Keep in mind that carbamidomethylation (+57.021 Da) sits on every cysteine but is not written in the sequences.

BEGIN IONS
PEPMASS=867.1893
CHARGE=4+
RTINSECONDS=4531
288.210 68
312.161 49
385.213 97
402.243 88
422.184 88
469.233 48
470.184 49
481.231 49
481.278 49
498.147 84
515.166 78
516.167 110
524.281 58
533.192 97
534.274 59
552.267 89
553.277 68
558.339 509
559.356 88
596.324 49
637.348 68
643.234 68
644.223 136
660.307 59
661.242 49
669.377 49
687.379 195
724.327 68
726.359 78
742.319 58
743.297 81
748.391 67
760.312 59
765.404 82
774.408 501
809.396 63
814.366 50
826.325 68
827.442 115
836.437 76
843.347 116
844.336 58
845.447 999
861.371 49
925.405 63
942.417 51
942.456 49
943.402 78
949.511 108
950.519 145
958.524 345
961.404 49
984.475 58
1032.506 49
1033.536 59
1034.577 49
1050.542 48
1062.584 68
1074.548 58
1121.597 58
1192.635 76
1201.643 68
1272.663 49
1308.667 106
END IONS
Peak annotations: y3-NH3 (385.21) | y3 (402.24) | b5-H2O (515.17) | b5-NH3 (516.17) | b5 (533.19) | y5 (558.34) | b6-H2O (643.23) | b6-NH3 (644.22) | b6 (661.24) | y6-H2O (669.38) | y6 (687.38) | b7-NH3 (743.30) | b7 (760.31) | y7 (774.41) | y8-H2O (827.44) | b8-H2O (843.35) | b8-NH3 (844.34) | y8 (845.45) | b8 (861.37) | b9-H2O (942.42) | b9-NH3 (943.40) | y9 (958.52) | y12 (1272.66)
Best match: QSDSDQVTVIGAGVTLHEALTAADQLASEGVNIR [high]
PTMs: none
Chemical formula: C145H241N43O55
Theoretical neutral mass: 3464.7383 Da
Intensity explained: 59%
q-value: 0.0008
Precursor neutral mass: 3464.728 Da

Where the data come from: The sample analysed here came from Oncorhynchus mykiss. Experimental condition: material: posterior intestinal mucosa; treatment: Yersinia ruckeri biotype 2 (A7959-11) bath exposure; time: 3 days post exposure; extract: FASP tryptic digest. The protease here was trypsin. The instrument was TripleTOF 5600.